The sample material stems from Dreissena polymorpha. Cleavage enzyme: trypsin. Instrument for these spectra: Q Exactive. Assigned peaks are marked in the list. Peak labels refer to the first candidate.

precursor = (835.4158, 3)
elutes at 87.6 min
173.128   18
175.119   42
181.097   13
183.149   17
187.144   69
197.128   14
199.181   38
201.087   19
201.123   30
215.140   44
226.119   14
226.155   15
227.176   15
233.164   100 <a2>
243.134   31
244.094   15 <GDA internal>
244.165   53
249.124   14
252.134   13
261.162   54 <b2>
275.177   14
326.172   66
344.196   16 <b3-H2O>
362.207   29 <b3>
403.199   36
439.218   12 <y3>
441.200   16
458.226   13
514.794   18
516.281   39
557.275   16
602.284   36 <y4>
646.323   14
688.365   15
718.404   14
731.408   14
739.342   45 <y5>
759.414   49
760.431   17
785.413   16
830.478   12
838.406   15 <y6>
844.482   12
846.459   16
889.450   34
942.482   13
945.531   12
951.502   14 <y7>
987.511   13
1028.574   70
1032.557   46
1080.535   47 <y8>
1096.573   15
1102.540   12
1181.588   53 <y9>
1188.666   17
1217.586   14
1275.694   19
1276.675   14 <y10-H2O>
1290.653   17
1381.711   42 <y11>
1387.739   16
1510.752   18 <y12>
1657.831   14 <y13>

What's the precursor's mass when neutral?
M = (m/z − 1.00728) × 3 = 2503.226 Da.

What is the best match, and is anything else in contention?
LFTIGDAEFESLTELVHYYEK
Chance of being right: 0.99

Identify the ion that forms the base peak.
That's a2 at m/z 233.164, in other words the first 2 residues (LF), charge 1+, minus CO.

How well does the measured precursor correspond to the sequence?
The m/z calculates to 835.4126, so the error is +3.9 ppm.

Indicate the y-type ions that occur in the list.
y3, y4, y5, y6, y7, y8, y9, y11, y12 and y13.